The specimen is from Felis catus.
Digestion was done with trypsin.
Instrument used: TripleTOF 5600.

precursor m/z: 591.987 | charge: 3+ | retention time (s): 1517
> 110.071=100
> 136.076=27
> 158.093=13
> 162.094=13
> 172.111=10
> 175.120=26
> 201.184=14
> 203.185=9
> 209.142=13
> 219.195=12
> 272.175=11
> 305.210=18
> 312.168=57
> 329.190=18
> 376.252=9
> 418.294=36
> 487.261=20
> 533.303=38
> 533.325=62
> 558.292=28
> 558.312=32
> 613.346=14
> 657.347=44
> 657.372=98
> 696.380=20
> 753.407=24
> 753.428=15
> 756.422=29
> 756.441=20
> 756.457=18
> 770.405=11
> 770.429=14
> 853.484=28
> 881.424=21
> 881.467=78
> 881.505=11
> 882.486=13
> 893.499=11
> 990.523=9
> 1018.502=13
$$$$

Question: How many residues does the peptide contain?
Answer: It contains 14 residues.

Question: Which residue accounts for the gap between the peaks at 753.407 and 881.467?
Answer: The difference is 128.060, which corresponds to glutamine (Q), residue mass 128.059.

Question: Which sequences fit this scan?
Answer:
  [+304.2054]-LDYGQHVVAGTPGR: 99%

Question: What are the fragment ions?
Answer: 110.07 = immonium H, 136.08 = immonium Y, 158.09 = y1-NH3, 175.12 = y1, 305.21 = cleaved tag, 312.17 = y3-NH3, 329.19 = y3, 418.29 = b1, 487.26 = y5, 533.33 = b2, 558.29 = y6, 657.37 = y7, 696.38 = b3, 753.41 = b4, 756.44 = y8, 881.47 = b5, 893.50 = y9